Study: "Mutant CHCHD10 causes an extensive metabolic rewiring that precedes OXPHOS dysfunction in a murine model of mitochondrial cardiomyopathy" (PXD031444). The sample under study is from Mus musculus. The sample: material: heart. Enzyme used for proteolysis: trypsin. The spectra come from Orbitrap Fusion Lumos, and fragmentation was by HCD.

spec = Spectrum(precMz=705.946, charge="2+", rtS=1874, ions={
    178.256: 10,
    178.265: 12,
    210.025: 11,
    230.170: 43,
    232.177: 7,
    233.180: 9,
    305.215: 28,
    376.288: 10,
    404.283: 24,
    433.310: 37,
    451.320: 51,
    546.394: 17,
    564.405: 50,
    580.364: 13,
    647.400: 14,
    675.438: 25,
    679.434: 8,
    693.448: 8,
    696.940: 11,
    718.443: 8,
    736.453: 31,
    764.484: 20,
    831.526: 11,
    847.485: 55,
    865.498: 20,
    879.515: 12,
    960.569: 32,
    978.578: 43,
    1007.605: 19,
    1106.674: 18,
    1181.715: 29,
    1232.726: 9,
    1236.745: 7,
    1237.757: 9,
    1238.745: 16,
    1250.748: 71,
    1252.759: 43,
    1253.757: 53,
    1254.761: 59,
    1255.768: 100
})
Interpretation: (tmtpro)-KLEGDLK(tmtpro)
Probability: 0.35
Close rivals: K(tmtpro)LEGDLK(tmtpro) 0.30; K(tmtpro)LEGDIK(tmtpro) 0.30
Precursor neutral mass: 1409.877 Da
Annotated peaks (top candidate): 305.215 -> whole tag; 433.310 -> b1; 451.320 -> y1; 546.394 -> b2; 564.405 -> y2; 675.438 -> b3; 679.434 -> y3; 696.940 -> precursor-H2O^2; 718.443 -> y4-H2O; 736.453 -> y4; 847.485 -> b5; 865.498 -> y5; 960.569 -> b6; 978.578 -> y6